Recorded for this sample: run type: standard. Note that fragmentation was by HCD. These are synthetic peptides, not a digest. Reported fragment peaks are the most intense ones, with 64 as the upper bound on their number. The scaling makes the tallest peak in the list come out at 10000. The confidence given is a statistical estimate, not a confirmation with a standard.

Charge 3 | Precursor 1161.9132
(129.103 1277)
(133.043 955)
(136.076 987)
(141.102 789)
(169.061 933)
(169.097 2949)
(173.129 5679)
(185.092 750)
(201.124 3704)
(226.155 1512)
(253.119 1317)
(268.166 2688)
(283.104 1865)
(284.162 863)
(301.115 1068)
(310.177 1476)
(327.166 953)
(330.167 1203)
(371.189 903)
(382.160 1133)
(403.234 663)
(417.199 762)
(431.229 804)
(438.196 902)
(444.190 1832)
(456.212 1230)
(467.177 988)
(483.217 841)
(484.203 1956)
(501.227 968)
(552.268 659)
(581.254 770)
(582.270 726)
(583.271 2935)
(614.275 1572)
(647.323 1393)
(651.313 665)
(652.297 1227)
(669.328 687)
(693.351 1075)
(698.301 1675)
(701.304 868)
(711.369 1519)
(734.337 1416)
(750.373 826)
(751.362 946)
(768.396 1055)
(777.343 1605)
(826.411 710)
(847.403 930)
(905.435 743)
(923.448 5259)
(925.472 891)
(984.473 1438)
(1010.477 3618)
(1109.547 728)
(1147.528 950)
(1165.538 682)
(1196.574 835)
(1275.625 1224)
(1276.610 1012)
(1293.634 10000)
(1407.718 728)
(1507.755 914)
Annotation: y2 310.18 | y5 583.27 | y6 698.30 | y7 826.41 | y8 923.45 | y9 1010.48 | y10 1109.55 | y11 1196.57 | y12 1293.63 | y12(2+) 647.32 | y14 1507.76 | b2 201.12 | b3 330.17 | b5 501.23 | b7 669.33 | b8 768.40 | y1-H2O 129.10 | y8-H2O 905.44 | y12-H2O 1275.63 | y12-NH3 1276.61 | b5-H2O 483.22 | b5-NH3 484.20 | b6-NH3 581.25 | b7-H2O 651.31 | b7-NH3 652.30 | b8-H2O 750.37 | b8-NH3 751.36 | a2 173.13 | internal-PA-CO 141.10 | internal-PA 169.10 | internal-PS 185.09 | internal-PK 226.16 | internal-PAV 268.17 | internal-EGN-H2O 283.10 | internal-PSV 284.16 | internal-EGN 301.12 | internal-STDL 417.20 | internal-PAVY 431.23 | internal-YSTD 467.18 | internal-PKDSGE 614.28 | Imm-C(cam) 133.04 | Imm-Y 136.08
Proposed peptide: SLEGNPAVYSTDLLGVC(+57.02)SLTIPSVSPKDSGEYK (0.90)
Molecular formula: C152H243N37O54S
Calculated monoisotopic mass: 3482.7127 Da
Error: +1.5 ppm